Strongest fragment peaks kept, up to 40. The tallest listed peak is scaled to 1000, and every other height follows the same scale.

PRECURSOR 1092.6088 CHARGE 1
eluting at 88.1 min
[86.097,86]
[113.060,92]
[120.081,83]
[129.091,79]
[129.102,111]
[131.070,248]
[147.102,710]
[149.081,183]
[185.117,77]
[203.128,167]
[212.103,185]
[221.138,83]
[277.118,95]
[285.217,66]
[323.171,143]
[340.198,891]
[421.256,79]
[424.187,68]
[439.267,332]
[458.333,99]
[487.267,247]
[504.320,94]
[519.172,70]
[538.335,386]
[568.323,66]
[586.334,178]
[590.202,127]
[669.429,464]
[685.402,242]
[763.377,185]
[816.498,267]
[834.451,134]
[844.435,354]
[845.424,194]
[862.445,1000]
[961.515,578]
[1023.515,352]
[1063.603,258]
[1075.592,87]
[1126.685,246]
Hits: {"FEFPNKVVL": "99%"}
Mods: none
Chemical formula: C54H81N11O13
Calculated monoisotopic mass: 1091.6015 Da
Precursor mass error: -0.0 ppm
Matched intensity: 59%
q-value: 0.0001
Protein match: Solute carrier family 35 member F5 (SLC35F5, Q8WV83)
Taxon: Homo sapiens
Order not fixed by the main ion series: F1-E2, P4-N5
Assignments: {"862.445": "b7", "340.198": "int(PNK)", "961.515": "b8", "669.429": "y6", "538.335": "int(PNKVV)", "844.435": "b7-H2O", "439.267": "int(PNKV)", "816.498": "y7", "487.267": "int(FPNK)", "845.424": "b7-NH3", "763.377": "b6", "834.451": "a7", "458.333": "y4", "277.118": "b2", "1075.592": "precursor-NH3", "86.097": "immonium L/I", "120.081": "immonium F", "424.187": "b3"}

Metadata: Organism(s): Homo sapiens. The sample: strain: HMy2.C1R transfected with HLA-B*40:02; material: B lymphoblastoid cells; extract: HLA class I-bound peptides (W6/32 immunoaffinity, acid elution). Digestion protocol: none (no protease). The instrument was Q Exactive, and the fragmentation method was HCD.